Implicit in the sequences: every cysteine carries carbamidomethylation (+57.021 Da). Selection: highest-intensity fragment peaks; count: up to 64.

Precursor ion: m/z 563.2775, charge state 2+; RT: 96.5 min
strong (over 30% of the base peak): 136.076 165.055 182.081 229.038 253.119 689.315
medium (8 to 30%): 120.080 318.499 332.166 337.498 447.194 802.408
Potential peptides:
1. M[Oxidation]ALDIEIAAY - firm, 99%
PTMs: oxidation on M1; Chemical formula: C50H80N10O17S; Intensity explained: 66%; Bonds covered: 6 of 9
Labelled peaks:
182.081 → y1
253.119 → y2
332.166 → b3
447.194 → b4
689.315 → b6
802.408 → b7
136.076 → imm Y

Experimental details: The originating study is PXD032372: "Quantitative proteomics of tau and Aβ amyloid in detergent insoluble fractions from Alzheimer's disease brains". The sample is from Homo sapiens. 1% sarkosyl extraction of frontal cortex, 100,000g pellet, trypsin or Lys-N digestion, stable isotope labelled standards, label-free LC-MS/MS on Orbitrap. The sample: material: frontal cortex; clinical group: Alzheimer's disease. Digestion of the proteins employed trypsin. For these measurements the instrument was Orbitrap Eclipse and fragmentation was done by HCD.